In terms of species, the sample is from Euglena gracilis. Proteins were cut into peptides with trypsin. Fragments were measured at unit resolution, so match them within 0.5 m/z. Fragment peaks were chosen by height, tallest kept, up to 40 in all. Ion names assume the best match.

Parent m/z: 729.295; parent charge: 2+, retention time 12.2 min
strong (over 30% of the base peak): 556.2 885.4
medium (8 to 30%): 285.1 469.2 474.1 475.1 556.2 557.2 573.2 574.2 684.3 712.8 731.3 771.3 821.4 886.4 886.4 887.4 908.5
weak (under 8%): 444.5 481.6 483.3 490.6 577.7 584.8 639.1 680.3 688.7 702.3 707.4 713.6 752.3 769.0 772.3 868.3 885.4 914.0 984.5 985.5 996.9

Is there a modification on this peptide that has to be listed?
Yes, the peptide is modified: oxidation on M11.

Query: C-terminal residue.
R, arginine.

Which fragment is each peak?
885.4 = y7; 556.2 = y4; 573.2 = b5; 474.1 = b4; 469.2 = y3; 684.3 = y5; 771.3 = y6; 868.3 = y7-NH3; 984.5 = y8

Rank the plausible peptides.
DDENVNSQSFM(ox)R - firm, 99%

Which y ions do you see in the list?
y3, y4, y5, y6, y7 and y8.

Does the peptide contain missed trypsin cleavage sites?
None were missed.

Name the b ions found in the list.
b4 and b5.